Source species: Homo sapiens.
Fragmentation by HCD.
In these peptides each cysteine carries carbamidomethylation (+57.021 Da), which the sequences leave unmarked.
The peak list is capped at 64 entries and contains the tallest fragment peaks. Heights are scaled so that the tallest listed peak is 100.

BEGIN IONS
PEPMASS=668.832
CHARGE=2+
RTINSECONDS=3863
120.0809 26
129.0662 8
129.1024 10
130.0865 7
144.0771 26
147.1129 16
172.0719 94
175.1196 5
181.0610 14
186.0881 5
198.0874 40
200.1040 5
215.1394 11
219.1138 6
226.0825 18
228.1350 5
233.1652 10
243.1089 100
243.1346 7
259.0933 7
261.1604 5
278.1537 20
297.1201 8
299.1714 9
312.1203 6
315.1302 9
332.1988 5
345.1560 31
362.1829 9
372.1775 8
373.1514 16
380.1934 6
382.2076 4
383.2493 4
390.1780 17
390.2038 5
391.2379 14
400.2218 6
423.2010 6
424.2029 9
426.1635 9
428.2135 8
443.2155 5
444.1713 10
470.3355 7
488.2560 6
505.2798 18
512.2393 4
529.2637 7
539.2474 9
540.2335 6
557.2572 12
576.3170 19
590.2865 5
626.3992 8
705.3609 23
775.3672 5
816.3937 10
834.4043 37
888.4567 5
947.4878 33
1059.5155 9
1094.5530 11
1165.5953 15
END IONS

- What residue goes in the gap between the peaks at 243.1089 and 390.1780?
  Delta = 147.0691; match: phenylalanine (F) (residue mass 147.0684).

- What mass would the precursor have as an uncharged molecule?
  1335.649 Da [(m/z − 1.00728) × 2].

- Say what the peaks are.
  y1 (147.1129) | y2 (278.1537) | y3 (391.2379) | y4 (505.2798) | y5 (576.3170) | y6 (705.3609) | y7 (834.4043) | y8 (947.4878) | y9 (1094.5530) | y10 (1165.5953) | b1 (172.0719) | b2 (243.1089) | b3 (390.1780) | b9 (1059.5155) | y1-H2O (129.1024) | y1-NH3 (130.0865) | y4-NH3 (488.2560) | y7-H2O (816.3937) | b2-NH3 (226.0825) | b3-NH3 (373.1514) | a1 (144.0771) | a3 (362.1829) | internal-AN (186.0881) | internal-LE-CO (215.1394) | internal-AF (219.1138) | internal-NL (228.1350) | internal-FL-CO (233.1652) | internal-LE (243.1346) | internal-EE (259.0933) | internal-FL (261.1604) | internal-EAN-H2O (297.1201) | internal-ANL (299.1714) | internal-EAN (315.1302) | internal-AFL (332.1988) | internal-LEE (372.1775) | internal-FLE (390.2038) | internal-EANL (428.2135) | internal-LEEA (443.2155) | internal-EEAN (444.1713) | imm(F) (120.0809)

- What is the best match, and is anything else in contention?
  (+43.01)-QAFLEEANLMK
Assignment confidence: secure, 99%

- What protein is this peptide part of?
  Tyrosine-protein kinase Lyn (LYN, P07948), residues 285 to 295.

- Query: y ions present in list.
  y1, y2, y3, y4, y5, y6, y7, y8, y9 and y10.

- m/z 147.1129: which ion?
  That peak, m/z 147.1129, is y1: the last residue (K), charge 1+.